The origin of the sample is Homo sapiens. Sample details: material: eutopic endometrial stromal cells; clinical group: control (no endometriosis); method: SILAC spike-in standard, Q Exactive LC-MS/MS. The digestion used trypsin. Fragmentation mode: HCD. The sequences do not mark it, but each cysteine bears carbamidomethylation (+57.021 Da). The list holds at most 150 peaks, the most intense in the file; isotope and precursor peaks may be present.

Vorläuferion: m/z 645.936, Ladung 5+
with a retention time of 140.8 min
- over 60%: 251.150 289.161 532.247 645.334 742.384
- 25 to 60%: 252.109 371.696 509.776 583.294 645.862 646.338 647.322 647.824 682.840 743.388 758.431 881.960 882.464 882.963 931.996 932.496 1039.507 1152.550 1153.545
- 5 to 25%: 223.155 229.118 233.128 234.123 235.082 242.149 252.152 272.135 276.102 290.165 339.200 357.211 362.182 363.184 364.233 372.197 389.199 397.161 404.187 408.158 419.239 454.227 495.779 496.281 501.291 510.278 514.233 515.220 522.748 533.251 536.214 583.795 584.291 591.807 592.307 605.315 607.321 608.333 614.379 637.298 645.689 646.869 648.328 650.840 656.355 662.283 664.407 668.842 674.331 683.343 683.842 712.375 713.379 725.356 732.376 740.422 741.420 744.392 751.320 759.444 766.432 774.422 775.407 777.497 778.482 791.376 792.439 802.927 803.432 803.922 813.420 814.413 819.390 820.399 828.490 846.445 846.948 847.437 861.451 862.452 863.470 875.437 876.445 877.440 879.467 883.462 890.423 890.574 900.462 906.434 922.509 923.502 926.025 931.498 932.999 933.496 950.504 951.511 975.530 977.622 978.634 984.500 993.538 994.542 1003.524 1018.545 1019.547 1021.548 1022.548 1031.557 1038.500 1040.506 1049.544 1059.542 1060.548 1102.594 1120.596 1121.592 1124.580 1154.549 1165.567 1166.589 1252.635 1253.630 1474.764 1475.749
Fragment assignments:
223.155 a2
242.149 internal LQ
251.150 b2
252.152 b2 iso1
272.135 y2-NH3
276.102 internal M(+15.99)Q
289.161 y2
290.165 y2 iso1
339.200 internal PLQ
363.184 y6-NH3^2
364.233 b3
371.696 y6^2
372.197 y6^2 iso1
389.199 b10^3
404.187 y3
408.158 internal PYM(+15.99)
419.239 b8-H2O^2
454.227 internal PLQD
501.291 b4
509.776 b9^2
510.278 b9^2 iso1
514.233 y4-H2O
515.220 y4-NH3
532.247 y4
533.251 y4 iso1
536.214 internal PYM(+15.99)Q
583.294 b10^2
583.795 b10^2 iso1
614.379 b5
674.331 b12-NH3^2
682.840 b12^2
683.343 b12^2 iso1
683.842 b12^2 iso2
725.356 y6-NH3
732.376 b13^2
740.422 b7-H2O
741.420 b7-H2O iso1
742.384 y6
743.388 y6 iso1
744.392 y6 iso2
758.431 b7
802.927 y15^2
803.432 y15^2 iso1
813.420 y7
846.445 y16^2
846.948 y16^2 iso1
881.960 y17^2
882.464 y17^2 iso1
882.963 y17^2 iso2
883.462 y17^2 iso3
931.498 y18^2
931.996 y18^2 iso1
932.496 y18^2 iso2
932.999 y18^2 iso3
1018.545 b9
1019.547 b9 iso1
1252.635 y12
1253.630 y12 iso1
Possible peptides:
1. IHIHLGSPYM(+15.99)QAVASPVRPASPSAPLQDNR (99%)
Modifications: oxidation on M10 | Molecular formula: C141H225N43O42S | Theoretical neutral mass: 3224.6513 Da | Explained intensity: 52% | Protein: Filamin A-interacting protein 1-like (FILIP1L, Q4L180) | Residues the ladder does not order: I1-H2, G6-S7, P8-Y9, Q11-A12, P16-R18, P19-S23, P25-L26, N29-R30